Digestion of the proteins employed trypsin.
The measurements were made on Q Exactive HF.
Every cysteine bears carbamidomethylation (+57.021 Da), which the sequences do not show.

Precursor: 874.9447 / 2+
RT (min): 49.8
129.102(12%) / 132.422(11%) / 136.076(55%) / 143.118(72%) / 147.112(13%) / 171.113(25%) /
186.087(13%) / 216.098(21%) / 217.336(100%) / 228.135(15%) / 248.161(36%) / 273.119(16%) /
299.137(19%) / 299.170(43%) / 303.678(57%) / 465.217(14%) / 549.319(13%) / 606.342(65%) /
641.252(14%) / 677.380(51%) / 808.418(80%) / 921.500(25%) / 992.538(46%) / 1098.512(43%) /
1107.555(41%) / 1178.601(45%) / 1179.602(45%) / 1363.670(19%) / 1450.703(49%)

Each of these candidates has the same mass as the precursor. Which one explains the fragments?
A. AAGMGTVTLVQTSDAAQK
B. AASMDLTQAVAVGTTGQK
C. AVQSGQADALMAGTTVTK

Choice C, AVQSGQADALMAGTTVTK. Per candidate, the matched b and y ions number 1 for A, 1 for B and 14 for C.

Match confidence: 99%
Interpreted peaks:
mz,ion
129.102,y1-H2O
143.118,a2
147.112,y1
171.113,b2
186.087,GQ internal
216.098,QS internal
228.135,VQ internal
248.161,y2
273.119,QSG internal
299.170,b3
549.319,y5
606.342,y6
677.380,y7
808.418,y8
921.500,y9
992.538,y10
1107.555,y11
1178.601,y12
1179.602,y12 isotope
1363.670,y14
1450.703,y15